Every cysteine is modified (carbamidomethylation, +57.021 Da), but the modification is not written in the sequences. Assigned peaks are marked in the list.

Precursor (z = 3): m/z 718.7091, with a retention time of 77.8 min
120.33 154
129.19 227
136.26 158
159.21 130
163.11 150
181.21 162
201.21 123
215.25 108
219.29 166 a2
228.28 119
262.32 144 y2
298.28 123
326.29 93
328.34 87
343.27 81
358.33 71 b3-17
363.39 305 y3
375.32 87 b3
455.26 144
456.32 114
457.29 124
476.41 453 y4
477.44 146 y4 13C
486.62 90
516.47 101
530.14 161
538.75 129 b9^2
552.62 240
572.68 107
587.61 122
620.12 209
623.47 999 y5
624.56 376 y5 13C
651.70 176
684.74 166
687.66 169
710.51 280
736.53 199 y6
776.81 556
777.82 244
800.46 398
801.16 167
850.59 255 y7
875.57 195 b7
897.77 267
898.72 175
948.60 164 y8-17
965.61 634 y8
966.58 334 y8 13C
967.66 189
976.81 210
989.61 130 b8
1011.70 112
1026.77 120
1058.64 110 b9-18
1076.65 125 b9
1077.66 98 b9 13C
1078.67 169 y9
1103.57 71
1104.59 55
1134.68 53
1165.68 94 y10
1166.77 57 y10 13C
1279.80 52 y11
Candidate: VFKEEEINSLDNLFLTSR
Posterior probability: 99%
Calculated monoisotopic mass: 2153.1004 Da
Precursor mass error: +2.3 ppm
Residues the ladder does not order: V1-K3, E4-I7, S17-R18

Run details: Source species: Arabidopsis thaliana. Affinity purification-mass spectrometry was used to identify proteins interacting with the Arabidopsis histone H3K4 methyltransferase SDG2 and the COMPASS-like subunit S2Lb. Immunoprecipitates from myc-SDG2 and S2Lb-GFP expressing seedlings were compared with wild-type seedling controls across biological replicates. Recorded for this sample: material: seedlings; time: 10 days old. The digest was prepared with trypsin. For these measurements the instrument was Orbitrap Fusion. Expect fragment mass errors of up to 0.5 m/z.